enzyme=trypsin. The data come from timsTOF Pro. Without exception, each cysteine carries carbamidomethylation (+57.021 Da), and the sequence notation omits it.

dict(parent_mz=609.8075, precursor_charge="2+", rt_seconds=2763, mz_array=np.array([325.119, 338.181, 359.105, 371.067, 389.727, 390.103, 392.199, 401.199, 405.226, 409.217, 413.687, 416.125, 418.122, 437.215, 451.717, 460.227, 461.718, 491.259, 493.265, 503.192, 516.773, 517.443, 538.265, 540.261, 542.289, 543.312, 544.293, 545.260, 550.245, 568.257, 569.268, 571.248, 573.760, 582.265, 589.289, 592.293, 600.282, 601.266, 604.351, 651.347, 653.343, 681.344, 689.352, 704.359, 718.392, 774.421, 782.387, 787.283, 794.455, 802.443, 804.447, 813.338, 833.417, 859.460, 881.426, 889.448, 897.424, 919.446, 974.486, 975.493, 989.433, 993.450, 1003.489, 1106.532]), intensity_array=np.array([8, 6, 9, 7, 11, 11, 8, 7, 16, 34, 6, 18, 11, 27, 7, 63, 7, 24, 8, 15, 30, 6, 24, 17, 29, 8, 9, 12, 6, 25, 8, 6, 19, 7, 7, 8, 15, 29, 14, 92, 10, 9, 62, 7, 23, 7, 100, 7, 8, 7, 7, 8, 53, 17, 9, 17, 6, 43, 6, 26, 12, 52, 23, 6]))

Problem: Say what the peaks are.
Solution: y2 at 338.181, y3-NH3 at 392.199, y3 at 409.217, b4 at 437.215, y7-NH3^2+ at 451.717, y7^2+ at 460.227, y8^2+ at 516.773, y4 at 538.265, a5 at 540.261, b5-H2O at 550.245, b5 at 568.257, y5 at 651.347, a6 at 653.343, b6 at 681.344, y6 at 782.387, b8 at 881.426, y7 at 919.446

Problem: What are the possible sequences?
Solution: GELHMIEAYR [0.90]

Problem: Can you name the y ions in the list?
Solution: y2, y3, y4, y5, y6, y7 and y8.